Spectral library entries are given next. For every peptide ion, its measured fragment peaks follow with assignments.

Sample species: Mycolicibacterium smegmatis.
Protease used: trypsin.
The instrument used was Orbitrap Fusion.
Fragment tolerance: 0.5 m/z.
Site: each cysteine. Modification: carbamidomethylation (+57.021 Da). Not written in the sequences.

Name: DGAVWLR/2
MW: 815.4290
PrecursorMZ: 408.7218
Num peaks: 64
127.1 16
129.1 4
130.1 26
131.1 5
132.1 4
136.1 3
143.1 15
145.1 30 a2
149.1 11
156.1 13
157.1 7
158.1 10 y1-NH3
159.1 24 W immonium
160.1 3
170.1 8
171.1 5
173.0 98 b2
174.1 5
175.1 71 y1
176.1 6
181.1 4
183.1 3
185.2 10
187.2 5
198.2 5
199.1 17
200.2 8
201.1 5
209.1 5
213.1 3
216.1 6 a3
226.1 3 b3-H2O
227.1 3
228.2 3
229.2 9
244.1 39 b3
245.1 3
255.1 9
271.2 23 y2-NH3
272.2 17
286.2 11
288.2 28 y2
300.2 8
311.7 5
342.2 3
343.2 3 b4
344.1 3
357.2 4
375.2 4
423.4 3
439.2 7
440.2 8
457.3 16 y3-NH3
474.3 100 y3
475.2 18 y3 isotope
555.5 3
573.3 61 y4
574.3 18 y4 isotope
603.3 5
604.5 3
644.4 19 y5
645.4 4 y5 isotope
701.4 4 y6
711.4 5
Estimated confidence: 99%